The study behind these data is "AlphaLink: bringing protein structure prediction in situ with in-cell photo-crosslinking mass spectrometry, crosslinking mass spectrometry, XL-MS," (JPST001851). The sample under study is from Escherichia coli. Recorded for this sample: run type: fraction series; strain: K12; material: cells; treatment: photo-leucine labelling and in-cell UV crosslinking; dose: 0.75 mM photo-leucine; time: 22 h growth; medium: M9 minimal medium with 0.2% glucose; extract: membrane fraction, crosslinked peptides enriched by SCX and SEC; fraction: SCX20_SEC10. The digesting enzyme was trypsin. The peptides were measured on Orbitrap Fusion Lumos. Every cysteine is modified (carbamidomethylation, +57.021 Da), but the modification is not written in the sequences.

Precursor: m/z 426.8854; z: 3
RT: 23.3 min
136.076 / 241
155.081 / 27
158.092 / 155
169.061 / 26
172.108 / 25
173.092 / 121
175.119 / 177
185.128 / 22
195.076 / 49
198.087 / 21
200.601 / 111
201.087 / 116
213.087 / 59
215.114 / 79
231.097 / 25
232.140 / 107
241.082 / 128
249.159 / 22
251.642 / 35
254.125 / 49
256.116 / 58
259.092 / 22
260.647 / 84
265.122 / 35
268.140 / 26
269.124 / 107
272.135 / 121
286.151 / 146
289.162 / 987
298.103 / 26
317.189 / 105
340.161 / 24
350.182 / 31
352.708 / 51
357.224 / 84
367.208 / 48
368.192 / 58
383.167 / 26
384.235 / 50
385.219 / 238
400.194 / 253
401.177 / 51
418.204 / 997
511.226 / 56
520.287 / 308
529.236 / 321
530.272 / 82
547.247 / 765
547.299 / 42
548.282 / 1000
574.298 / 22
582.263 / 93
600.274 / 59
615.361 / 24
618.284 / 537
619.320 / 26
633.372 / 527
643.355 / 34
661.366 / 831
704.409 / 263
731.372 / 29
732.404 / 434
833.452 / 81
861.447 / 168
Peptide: ERVYLAEEGGR
Assignment confidence: confident, 99%
Close rivals: none in contention
Formula: C54H87N17O19 | Precursor error: -1.6 ppm | Matched intensity: 91% | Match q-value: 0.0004 | Protein: Protease 7 (ompT, P58603) | Order not shown by the fragments: E1-R2
Explained peaks: 548.282 (b4); 418.204 (y4); 289.162 (y3); 661.366 (b5); 547.247 (y5); 618.284 (y6); 633.372 (a5); 732.404 (b6); 529.236 (y5-H2O); 520.287 (a4); 704.409 (a6); 400.194 (y4-H2O); 136.076 (immonium Y); 385.219 (b3); 175.119 (y1); 861.447 (b7); 158.092 (y1-NH3); 286.151 (b2); 241.082 (internal EE-H2O); 173.092 (internal AE-CO); 272.135 (y3-NH3); 201.087 (internal AE); 200.601 (y4-H2O^2); 269.124 (b2-NH3); 232.140 (y2); 357.224 (a3); 530.272 (b4-H2O); 833.452 (a7); 215.114 (y2-NH3); 600.274 (y6-H2O); 368.192 (b3-NH3); 401.177 (y4-NH3); 367.208 (b3-H2O); 265.122 (y5-H2O^2); 643.355 (b5-H2O); 731.372 (y7); 268.140 (b2-H2O); 231.097 (internal EE-CO); 185.128 (internal LA); 259.092 (internal EE)